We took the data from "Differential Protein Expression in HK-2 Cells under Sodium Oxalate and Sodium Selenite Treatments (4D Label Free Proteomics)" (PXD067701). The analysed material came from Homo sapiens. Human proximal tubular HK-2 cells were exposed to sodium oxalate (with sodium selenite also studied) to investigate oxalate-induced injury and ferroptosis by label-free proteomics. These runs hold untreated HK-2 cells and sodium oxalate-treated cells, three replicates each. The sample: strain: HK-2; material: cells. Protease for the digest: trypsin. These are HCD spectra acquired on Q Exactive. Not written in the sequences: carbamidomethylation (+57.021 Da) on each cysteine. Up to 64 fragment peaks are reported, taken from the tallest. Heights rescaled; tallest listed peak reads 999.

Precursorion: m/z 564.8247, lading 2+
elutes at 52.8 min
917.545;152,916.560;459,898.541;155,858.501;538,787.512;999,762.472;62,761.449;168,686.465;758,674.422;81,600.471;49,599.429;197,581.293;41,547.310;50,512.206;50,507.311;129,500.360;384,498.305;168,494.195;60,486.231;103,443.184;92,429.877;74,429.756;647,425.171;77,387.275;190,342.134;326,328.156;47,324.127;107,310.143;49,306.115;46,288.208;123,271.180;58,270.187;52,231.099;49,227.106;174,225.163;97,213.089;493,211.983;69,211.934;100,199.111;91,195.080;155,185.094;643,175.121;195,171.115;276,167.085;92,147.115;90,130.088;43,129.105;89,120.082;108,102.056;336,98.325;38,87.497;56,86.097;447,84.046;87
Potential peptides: {"DPETSVLVLR": "99%"}
PTMs: none
Precursor mass error: +14.3 ppm
Bond coverage: 9 of 9
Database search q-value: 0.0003
Fragment annotation: 84.046 -> imm E-H2O, 86.097 -> imm L/I, 102.056 -> imm E, 175.121 -> y1, 185.094 -> a2, 195.080 -> b2-H2O, 199.111 -> PE-CO internal, 213.089 -> b2, 227.106 -> PE internal, 231.099 -> ET internal, 271.180 -> y2-NH3, 288.208 -> y2, 310.143 -> PET-H2O internal, 324.127 -> b3-H2O, 328.156 -> PET internal, 342.134 -> b3, 387.275 -> y3, 425.171 -> b4-H2O, 443.184 -> b4, 498.305 -> y9-H2O^2, 500.360 -> y4, 507.311 -> y9^2, 512.206 -> b5-H2O, 599.429 -> y5, 686.465 -> y6, 787.512 -> y7, 898.541 -> y8-H2O, 916.560 -> y8